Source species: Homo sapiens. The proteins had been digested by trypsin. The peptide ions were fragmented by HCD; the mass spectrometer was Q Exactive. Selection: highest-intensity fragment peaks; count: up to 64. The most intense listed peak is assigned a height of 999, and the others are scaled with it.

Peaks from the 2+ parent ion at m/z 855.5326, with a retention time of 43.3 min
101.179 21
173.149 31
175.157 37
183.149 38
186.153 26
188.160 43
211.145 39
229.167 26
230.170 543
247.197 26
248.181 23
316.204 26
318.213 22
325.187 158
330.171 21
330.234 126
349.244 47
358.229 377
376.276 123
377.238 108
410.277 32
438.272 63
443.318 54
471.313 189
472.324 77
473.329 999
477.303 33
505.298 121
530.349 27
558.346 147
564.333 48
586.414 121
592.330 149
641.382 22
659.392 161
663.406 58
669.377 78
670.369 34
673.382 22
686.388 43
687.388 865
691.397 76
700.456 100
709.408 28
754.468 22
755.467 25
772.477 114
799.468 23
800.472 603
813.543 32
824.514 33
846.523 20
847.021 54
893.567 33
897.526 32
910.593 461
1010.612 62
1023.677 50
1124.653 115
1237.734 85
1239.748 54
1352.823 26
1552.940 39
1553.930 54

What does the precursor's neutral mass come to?
M = (m/z − 1.00728) × 2 = 1709.051 Da.

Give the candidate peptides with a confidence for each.
  [TMT6plex]-QLSEIPLNLPK[TMT6plex]	confident

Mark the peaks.
m/z 473.33: y2+
m/z 687.39: b4+
m/z 800.47: b5+
m/z 230.17: tag ion
m/z 910.59: y6+
m/z 358.23: b1+
m/z 471.31: b2+
m/z 659.39: a4+
m/z 325.19: internal PLN
m/z 558.35: b3+
m/z 330.23: a1+
m/z 376.28: y1+
m/z 586.41: y3+
m/z 1124.65: b8+
m/z 772.48: a5+
m/z 700.46: y4+
m/z 1237.73: b9+
m/z 669.38: b4-H2O+
m/z 438.27: internal IPLN
m/z 1010.61: b7+
m/z 443.32: a2+
m/z 847.02: precursor-NH3++
m/z 1239.75: y9+
m/z 1023.68: y7+
m/z 211.15: internal IP
m/z 183.15: internal IP-CO
m/z 893.57: y6-NH3+
m/z 897.53: b6+
m/z 813.54: y5+
m/z 530.35: a3+
m/z 846.52: precursor-H2O++

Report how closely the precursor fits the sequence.
m/z calculated: 855.5319. Resulting error: +0.8 ppm.

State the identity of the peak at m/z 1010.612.
The ion b7+ gives the peak at m/z 1010.612; it corresponds to the first 7 residues (QLSEIPL), charge 1+.